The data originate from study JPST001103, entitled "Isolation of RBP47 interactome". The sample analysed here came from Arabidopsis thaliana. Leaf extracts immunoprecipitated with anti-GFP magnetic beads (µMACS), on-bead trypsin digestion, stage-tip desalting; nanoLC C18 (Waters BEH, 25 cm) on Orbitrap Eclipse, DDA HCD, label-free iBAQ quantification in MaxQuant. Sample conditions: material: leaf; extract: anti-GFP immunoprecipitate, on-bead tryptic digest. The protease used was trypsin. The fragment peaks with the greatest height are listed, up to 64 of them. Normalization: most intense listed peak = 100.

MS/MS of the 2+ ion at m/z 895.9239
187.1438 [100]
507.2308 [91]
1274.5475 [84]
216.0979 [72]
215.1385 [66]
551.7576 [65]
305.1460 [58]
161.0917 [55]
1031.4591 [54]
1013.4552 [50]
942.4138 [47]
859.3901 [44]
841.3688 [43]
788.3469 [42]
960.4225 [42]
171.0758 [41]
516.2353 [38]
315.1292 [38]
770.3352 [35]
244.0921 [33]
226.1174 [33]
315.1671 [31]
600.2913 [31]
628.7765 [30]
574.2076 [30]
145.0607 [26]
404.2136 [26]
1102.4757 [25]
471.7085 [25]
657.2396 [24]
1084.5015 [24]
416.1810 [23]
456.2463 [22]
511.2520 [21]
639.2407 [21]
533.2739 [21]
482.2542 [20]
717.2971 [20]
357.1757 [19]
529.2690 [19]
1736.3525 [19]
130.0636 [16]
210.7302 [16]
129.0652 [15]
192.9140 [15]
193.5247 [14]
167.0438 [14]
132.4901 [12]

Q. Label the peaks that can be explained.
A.
129.0652 int(GA)
145.0607 int(SG)
161.0917 y2
187.1438 a2
215.1385 b2
216.0979 int(SGA)
244.0921 int(AGD)
305.1460 y4
315.1292 int(AAGD)
315.1671 int(AATA)
357.1757 int(AGDL)
404.2136 y5
717.2971 b8
770.3352 b9-H2O
788.3469 b9
841.3688 b10-H2O
859.3901 b10
942.4138 b11-H2O
960.4225 b11
1013.4552 b12-H2O
1031.4591 b12
1084.5015 b13-H2O
1274.5475 b15

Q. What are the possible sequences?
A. TLASDDGGAATAAGDLVSGAA
Posterior probability: 99%